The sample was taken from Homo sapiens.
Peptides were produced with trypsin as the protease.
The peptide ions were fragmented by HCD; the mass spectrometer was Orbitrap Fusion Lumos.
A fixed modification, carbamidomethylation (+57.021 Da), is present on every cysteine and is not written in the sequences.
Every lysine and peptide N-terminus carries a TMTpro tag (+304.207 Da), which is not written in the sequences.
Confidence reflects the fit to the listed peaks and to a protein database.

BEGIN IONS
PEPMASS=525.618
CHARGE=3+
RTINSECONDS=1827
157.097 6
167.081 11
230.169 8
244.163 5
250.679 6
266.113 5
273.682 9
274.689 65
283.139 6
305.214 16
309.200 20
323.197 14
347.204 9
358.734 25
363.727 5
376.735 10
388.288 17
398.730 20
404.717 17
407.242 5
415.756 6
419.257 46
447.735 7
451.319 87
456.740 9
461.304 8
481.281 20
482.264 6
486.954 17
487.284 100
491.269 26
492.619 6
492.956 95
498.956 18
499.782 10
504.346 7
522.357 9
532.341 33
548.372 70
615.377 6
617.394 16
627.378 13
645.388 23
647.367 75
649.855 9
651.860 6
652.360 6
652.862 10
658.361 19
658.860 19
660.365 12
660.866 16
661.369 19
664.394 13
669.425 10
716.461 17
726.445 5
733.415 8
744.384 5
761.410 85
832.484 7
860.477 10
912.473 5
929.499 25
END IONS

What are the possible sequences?
1. NLDNVS(ph)PK - 0.99

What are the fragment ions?
492.956 (p-H3PO4+++), 451.319 (y1+), 761.410 (b4+), 647.367 (b3+), 548.372 (y2+), 274.689 (y2++), 419.257 (b1+), 532.341 (b2+), 358.734 (y4-H3PO4++), 929.499 (b6-H3PO4+), 309.200 (y3-H3PO4++), 716.461 (y4-H3PO4+), 617.394 (y3-H3PO4+), 305.214 (whole tag), 860.477 (b5+), 733.415 (a4+), 504.346 (a2+), 832.484 (a5+), 415.756 (y5-H3PO4++), 744.384 (b4-NH3+)

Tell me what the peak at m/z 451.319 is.
The ion y1+ accounts for m/z 451.319: the last residue (K), charge 1+.